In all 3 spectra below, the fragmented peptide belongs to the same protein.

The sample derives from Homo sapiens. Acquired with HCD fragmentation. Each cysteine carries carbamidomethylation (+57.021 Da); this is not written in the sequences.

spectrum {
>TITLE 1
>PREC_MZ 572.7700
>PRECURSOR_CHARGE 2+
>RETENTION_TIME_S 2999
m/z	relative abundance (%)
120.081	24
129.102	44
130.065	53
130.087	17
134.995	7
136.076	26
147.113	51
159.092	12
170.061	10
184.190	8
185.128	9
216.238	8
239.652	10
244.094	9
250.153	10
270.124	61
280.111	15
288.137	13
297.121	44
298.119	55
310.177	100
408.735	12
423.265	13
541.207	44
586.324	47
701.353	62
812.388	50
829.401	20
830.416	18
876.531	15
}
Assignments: y1+ at 147.11 | y2+ at 310.18 | y3+ at 423.27 | y4+ at 586.32 | y5+ at 701.35 | y1-H2O+ at 129.10 | y1-NH3+ at 130.09 | y6-NH3+ at 812.39 | b2-H2O+ at 298.12 | b4-H2O+ at 541.21 | a2+ at 288.14 | internal QD at 244.09 | immonium Y at 136.08 | immonium W at 159.09
Interpretation: EWQDYIYK
Conf.: almost certain

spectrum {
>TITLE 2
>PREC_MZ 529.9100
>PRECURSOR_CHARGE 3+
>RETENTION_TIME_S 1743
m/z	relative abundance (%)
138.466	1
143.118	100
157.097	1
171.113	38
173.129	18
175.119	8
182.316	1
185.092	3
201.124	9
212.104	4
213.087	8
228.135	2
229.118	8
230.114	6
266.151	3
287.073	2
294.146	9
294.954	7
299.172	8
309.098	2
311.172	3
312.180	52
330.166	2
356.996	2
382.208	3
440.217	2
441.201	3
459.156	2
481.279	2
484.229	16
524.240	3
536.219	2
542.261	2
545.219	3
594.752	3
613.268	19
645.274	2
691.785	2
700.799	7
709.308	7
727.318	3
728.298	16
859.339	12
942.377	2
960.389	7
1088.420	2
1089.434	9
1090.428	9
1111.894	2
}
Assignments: y1+ at 175.12 | y2+ at 312.18 | y4+ at 484.23 | y5+ at 613.27 | y6+ at 728.30 | y7+ at 859.34 | y8+ at 960.39 | y9+ at 1089.43 | y9++ at 545.22 | y10++ at 594.75 | y11++ at 645.27 | y12++ at 709.31 | b2+ at 171.11 | b3+ at 299.17 | y8-H2O+ at 942.38 | y9-H2O++ at 536.22 | y12-NH3++ at 700.80 | b4-H2O+ at 382.21 | b5-H2O+ at 481.28 | a2+ at 143.12 | precursor-NH3+++ at 524.24 | internal TV-CO at 173.13 | internal TV at 201.12 | internal QT-H2O at 212.10 | internal VQ at 228.14 | internal VE at 229.12 | internal QT at 230.11 | internal TVE at 330.17 | y9+ isotope at 1090.43
Interpretation: AVQTVETMN(deam)EGDHR
Conf.: almost certain

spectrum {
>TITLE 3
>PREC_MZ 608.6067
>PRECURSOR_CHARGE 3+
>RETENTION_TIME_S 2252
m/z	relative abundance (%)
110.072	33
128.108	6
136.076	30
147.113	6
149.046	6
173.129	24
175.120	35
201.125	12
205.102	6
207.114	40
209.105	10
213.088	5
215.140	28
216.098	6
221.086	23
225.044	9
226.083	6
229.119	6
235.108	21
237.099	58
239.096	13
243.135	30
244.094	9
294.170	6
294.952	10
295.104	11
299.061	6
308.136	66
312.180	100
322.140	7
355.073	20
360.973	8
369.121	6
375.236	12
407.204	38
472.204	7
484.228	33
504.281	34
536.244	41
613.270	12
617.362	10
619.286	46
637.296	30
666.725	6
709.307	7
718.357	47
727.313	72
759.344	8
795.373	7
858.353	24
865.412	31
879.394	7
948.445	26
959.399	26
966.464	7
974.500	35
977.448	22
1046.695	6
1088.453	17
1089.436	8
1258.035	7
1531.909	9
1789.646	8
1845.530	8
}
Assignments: y1+ at 175.12 | y2+ at 312.18 | y4+ at 484.23 | y5+ at 613.27 | y6+ at 727.31 | y7+ at 858.35 | y8+ at 959.40 | y9+ at 1088.45 | b6+ at 637.30 | b8+ at 865.41 | b9+ at 966.46 | y2-H2O+ at 294.17 | y3-H2O++ at 205.10 | y6-H2O+ at 709.31 | b6-H2O+ at 619.29 | b7-H2O+ at 718.36 | b9-H2O+ at 948.45 | internal TV-CO at 173.13 | internal TV at 201.13 | internal HA at 209.11 | internal NE-CO at 216.10 | internal NE-H2O at 226.08 | internal VE at 229.12 | internal NE at 244.09 | immonium H at 110.07
Interpretation: (carb)-GHAVQTVETMNEGDHR
Conf.: highly likely

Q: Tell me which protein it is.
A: Gem-associated protein 6 (GEMIN6, Q8WXD5).

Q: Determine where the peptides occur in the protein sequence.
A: EWQDYIYK (11-18), GHAVQTVETMNEGDHR (62-77), AVQTVETMNEGDHR (64-77).

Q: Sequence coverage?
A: 24 of 167 residues (14%).